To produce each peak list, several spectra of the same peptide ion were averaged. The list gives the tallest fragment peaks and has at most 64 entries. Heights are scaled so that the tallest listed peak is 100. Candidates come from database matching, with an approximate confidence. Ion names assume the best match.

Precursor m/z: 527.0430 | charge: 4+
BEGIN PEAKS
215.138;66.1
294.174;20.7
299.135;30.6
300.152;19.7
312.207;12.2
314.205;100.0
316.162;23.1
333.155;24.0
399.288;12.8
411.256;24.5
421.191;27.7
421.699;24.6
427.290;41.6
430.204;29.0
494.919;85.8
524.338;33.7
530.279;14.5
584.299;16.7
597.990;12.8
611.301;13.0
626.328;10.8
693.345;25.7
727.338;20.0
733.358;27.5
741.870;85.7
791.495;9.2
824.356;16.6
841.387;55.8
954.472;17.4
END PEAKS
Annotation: 727.338 = y8, 841.387 = y9 +N, 421.191 = y9++, 954.472 = y10 +I, 584.299 = y12++ +NV, 693.345 = y14++ +AF, 741.870 = y15++ +P, 494.919 = y15+++, 597.990 = y18+++ +LPV, 215.138 = b2 +TL, 314.205 = b3 +V, 427.290 = b4 +L, 524.338 = b5 +P, 791.495 = b8 +VPA, 824.356 = y9-NH3, 733.358 = y15-NH3++, 399.288 = a4, 316.162 = int(PAF), 333.155 = int(AFN), 430.204 = int(PAFN), 626.328 = int(PVPAFN), 421.699 = y9++ M+1
Best hit: TLVLPVPAFNVINGGSHAGNK, 0.99
PTMs: none | Chemical formula: C95H153N27O27 | Monoisotopic mass: 2104.1429 Da | Matched intensity: 85% | Protein: Enolase 1 (ENO1, P26301) | Location: 148-168 | Taxon: Zea mays | Residues the ladder does not order: T1-L2, N10-V11, G14-K21

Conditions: Organism of origin: Zea mays. Ion dissociation was performed by CID.